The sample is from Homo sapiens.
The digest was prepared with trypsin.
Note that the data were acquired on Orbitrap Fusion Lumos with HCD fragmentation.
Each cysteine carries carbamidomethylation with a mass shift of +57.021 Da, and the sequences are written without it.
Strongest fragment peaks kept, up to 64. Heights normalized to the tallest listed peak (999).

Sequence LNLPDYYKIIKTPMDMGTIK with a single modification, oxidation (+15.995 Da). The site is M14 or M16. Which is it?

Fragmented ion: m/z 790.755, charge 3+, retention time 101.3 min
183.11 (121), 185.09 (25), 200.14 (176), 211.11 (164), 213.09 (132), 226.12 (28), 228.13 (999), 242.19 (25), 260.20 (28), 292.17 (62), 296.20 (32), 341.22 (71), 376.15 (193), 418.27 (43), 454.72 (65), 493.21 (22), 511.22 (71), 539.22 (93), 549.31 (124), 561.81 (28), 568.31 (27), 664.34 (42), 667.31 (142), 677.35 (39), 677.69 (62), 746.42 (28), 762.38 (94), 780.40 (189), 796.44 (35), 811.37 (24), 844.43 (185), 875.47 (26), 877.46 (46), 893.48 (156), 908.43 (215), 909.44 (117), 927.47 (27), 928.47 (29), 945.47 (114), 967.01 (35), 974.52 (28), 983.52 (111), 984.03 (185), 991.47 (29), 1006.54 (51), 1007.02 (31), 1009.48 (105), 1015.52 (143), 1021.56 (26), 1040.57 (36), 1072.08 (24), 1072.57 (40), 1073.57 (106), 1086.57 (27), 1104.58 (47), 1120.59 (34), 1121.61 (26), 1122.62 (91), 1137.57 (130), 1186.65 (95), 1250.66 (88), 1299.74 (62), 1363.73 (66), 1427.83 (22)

The peptide is LNLPDYYKIIKTPM[Oxidation]DMGTIK; the site is M14. y5+ at 549.31 and y6+ at 664.34 will fit M14 but will not fit M16.

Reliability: secure
Peak identities: internal PD-CO at 185.09; a2+ at 200.14; b2-NH3+ at 211.11; internal PD at 213.09; b2+ at 228.13; y2-H2O+ at 242.19; y2+ at 260.20; internal YK at 292.17; b3+ at 341.22; internal PDY at 376.15; y4+ at 418.27; y8++ at 454.72; internal PDYY at 539.22; y5+ at 549.31; internal YYKI at 568.31; y6+ at 664.34; internal PDYYK at 667.31; y17+++ at 677.35; y17+++ M+1 at 677.69; y13++ at 746.42; internal PDYYKI at 780.40; y7+ at 811.37; y8-CH4SO+ at 844.43; y8+ at 908.43; y9-CH4SO+ at 945.47; y16++ at 967.01; y17-CH4SO++ at 983.52; y17-CH4SO++ M+1 at 984.03; y9-H2O+ at 991.47; y17-NH3++ at 1007.02; y9+ at 1009.48; y17++ at 1015.52; y18++ at 1072.08; y10-CH4SO+ at 1073.57; y10+ at 1137.57; y11-CH4SO+ at 1186.65; y11+ at 1250.66; y12-CH4SO+ at 1299.74; y12+ at 1363.73; y13-CH4SO+ at 1427.83